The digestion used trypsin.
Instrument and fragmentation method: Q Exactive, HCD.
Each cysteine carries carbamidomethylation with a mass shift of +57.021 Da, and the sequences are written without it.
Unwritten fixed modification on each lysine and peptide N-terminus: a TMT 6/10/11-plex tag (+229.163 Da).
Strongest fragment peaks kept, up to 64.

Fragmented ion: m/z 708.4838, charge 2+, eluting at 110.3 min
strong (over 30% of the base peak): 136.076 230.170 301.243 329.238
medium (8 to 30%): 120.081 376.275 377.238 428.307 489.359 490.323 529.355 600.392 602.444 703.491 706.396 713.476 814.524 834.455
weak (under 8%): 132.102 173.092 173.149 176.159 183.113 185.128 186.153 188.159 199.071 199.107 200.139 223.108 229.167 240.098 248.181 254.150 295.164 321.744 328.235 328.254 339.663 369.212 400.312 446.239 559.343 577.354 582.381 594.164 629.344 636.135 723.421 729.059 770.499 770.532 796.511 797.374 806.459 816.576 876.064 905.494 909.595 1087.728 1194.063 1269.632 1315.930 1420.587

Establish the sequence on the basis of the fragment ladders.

A precursor at m/z 708.4838 with charge 2+ means a neutral mass of 1414.953 Da.

The y ladder begins at 19.018 (water plus a proton) and is read from the C-terminus:
y1 376.275: +357.257 = K(+229.16)
y2 489.359: +113.084 = L/I
y3 602.444: +113.085 = L/I
y4 703.491: +101.047 = T
y5 816.576: +113.085 = L/I
y? 1087.728: +271.152 = a gap, not read here
Last y ion to whole peptide (MH+): 328.23 = V with the terminal +229.16

b series, read from the N-terminus, beginning at a proton (1.007):
b1 329.238: +328.231 = V with the terminal +229.16
b2 428.307: +99.069 = V
b3 529.355: +101.048 = T
b4 600.392: +71.037 = A
b5 713.476: +113.084 = L/I
b6 814.524: +101.048 = T
MH+ - H2O - last b ion: 583.43 = a gap, not read here

VVTALTLLK, calculated mass 1414.953 Da, is the peptide that was matched. The mass differences alone cannot distinguish L from I.

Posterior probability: 99%
Marked peaks:
mz,ion
376.275,y1 +K
489.359,y2 +L
602.444,y3 +L
703.491,y4 +T
816.576,y5 +L
1087.728,y8 +VTA
329.238,b1 +V
428.307,b2 +V
529.355,b3 +T
600.392,b4 +A
713.476,b5 +L
814.524,b6 +T
582.381,b4-H2O
796.511,b6-H2O
909.595,b7-H2O
301.243,a1
400.312,a2
173.092,int. TA
185.128,int. AL
230.170,intact tag